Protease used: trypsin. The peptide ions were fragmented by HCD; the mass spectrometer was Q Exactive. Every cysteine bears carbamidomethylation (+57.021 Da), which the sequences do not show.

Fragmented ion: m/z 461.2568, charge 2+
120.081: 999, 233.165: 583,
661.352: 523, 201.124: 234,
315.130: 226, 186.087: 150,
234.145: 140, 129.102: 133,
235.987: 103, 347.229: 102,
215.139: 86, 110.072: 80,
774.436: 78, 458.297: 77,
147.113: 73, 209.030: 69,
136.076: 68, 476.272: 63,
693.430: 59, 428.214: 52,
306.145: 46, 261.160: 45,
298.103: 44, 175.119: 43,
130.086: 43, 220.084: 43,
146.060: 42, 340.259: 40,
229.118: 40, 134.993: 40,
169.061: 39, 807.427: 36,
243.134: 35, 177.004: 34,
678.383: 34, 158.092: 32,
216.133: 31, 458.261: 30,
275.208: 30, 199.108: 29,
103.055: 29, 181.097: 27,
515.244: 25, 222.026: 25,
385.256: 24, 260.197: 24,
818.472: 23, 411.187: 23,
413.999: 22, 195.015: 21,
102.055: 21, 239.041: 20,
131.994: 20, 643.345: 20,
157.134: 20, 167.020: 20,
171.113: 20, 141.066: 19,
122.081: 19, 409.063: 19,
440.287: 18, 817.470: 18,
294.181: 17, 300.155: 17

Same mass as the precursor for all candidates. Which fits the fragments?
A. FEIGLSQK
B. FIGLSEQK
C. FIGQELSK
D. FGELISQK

Choice C, FIGQELSK. b and y ions with a match: 2 for A, 4 for B, 7 for C and 2 for D.

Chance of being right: 99%
Peak identities: {"147.113": "y1", "234.145": "y2", "347.229": "y3", "476.272": "y4", "661.352": "y6", "774.436": "y7", "261.160": "b2", "129.102": "y1-H2O", "130.086": "y1-NH3", "216.133": "y2-H2O", "458.261": "y4-H2O", "643.345": "y6-H2O", "233.165": "a2", "158.092": "internal-GQ-CO", "171.113": "internal-IG", "186.087": "internal-GQ", "201.124": "internal-LS", "215.139": "internal-EL-CO", "243.134": "internal-EL", "315.130": "internal-GQE", "428.214": "internal-IGQE", "102.055": "immonium E", "120.081": "immonium F"}